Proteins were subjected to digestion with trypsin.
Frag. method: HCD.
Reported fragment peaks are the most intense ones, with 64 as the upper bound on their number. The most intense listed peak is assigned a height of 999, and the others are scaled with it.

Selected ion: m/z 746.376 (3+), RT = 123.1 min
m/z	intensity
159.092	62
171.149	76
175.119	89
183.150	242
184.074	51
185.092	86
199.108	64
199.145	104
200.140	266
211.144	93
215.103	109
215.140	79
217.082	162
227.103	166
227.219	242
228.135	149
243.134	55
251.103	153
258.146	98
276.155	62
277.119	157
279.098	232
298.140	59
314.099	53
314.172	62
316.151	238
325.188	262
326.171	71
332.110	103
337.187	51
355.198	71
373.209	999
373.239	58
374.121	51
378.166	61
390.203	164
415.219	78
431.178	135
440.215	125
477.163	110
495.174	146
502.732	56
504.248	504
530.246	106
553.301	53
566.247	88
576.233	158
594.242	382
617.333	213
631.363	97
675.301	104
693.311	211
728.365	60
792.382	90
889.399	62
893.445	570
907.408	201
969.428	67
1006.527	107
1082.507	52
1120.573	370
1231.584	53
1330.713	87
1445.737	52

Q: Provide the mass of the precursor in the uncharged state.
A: Result 2236.106 Da; calc: (m/z − 1.00728) × 3.

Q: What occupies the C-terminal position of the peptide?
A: Residue: lysine (K).

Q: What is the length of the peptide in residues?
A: Number of residues: 19.

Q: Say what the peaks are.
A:
276.16  y2 +EK
373.21  y3 +P
504.25  y4 +M
617.33  y5 +I
893.45  y7 +FE
1006.53  y8 +I
1120.57  y9 +N
1330.71  y11 +PI
1445.74  y12 +D
279.10  b2 +YD
495.17  b4 +SE
594.24  b5 +V
693.31  b6 +V
792.38  b7 +V
907.41  b8 +D
1231.58  b11 +PIN
258.15  y2-H2O
355.20  y3-H2O
728.37  y6-H2O
477.16  b4-H2O
576.23  b5-H2O
675.30  b6-H2O
889.40  b8-H2O
251.10  a2
566.25  a5
171.15  int(VV-CO)
183.15  int(PI-CO)
199.11  int(PE-CO)
199.15  int(VV)
200.14  int(IN-CO)
211.14  int(PI)
215.10  int(VD)
215.14  int(EI-CO)
217.08  int(SE)
227.10  int(PE)
228.14  int(IN)
243.13  int(EI)
277.12  int(FE)
298.14  int(SEV-H2O)
314.10  int(DSE-H2O)
314.17  int(VVD)
316.15  int(SEV)
325.19  int(PIN)
326.17  int(DPI)
332.11  int(DSE)
390.20  int(IFE)
415.22  int(SEVV)
431.18  int(DSEV)
440.22  int(DPIN)

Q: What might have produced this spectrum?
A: YDSEVVVDPINIFEIMPEK - 99%